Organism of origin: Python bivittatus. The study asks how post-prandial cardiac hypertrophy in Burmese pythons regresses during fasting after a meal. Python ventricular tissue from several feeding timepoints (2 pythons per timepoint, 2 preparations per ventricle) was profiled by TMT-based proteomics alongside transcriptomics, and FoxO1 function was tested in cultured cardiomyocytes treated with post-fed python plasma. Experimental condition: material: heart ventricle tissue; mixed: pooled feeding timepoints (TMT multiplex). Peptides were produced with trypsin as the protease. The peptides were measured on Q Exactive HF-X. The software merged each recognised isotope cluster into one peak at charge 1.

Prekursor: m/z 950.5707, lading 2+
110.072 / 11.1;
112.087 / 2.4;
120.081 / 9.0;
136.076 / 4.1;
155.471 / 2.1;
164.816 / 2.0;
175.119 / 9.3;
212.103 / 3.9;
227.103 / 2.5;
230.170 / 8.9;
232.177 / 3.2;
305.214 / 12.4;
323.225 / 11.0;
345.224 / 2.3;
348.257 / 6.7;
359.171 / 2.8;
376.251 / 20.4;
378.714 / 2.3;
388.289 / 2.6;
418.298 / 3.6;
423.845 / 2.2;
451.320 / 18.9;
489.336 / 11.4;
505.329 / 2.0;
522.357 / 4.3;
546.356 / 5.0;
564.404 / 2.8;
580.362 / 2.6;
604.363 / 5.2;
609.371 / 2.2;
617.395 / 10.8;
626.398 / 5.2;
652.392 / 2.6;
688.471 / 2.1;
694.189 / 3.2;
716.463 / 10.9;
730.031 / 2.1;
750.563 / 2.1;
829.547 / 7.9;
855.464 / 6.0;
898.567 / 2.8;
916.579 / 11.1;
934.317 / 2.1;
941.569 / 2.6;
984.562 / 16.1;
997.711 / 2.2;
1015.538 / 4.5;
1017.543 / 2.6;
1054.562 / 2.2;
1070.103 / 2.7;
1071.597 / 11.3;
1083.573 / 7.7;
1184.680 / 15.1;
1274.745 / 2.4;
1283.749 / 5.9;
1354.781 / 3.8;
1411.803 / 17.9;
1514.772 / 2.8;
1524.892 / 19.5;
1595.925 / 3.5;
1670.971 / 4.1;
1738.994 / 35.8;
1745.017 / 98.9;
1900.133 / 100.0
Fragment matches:
112.087,Imm-R-NH3
120.081,Imm-F
175.119,y1
305.214,whole tag
345.224,y3
348.257,a1
359.171,internal-PFN
376.251,b1
489.336,b2
546.356,b3
609.371,y6-NH3
617.395,b4
626.398,y6
688.471,a5
716.463,b5
829.547,b6
898.567,b7-H2O
916.579,b7
941.569,parent-H2O 2+
984.562,y9
1054.562,y10-NH3
1071.597,y10
1184.680,y11
1274.745,b10
1283.749,y12
1354.781,y13
1411.803,y14
1524.892,y15
1595.925,b14-NH3
1900.133,parent
Candidate: [TMTpro]-ALGAVLSPFNPLAGLR (confidence 99%)
Modified residues: a TMTpro tag on the N-terminus
Elemental formula: C82[13C]7H147N21[15N]2O22
Precursor error: +0.1 ppm
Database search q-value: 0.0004
Protein: 1-acylglycerol-3-phosphate O-acyltransferase ABHD5 (ABHD5, A0A9F2N5P6)
Protein positions: 230-245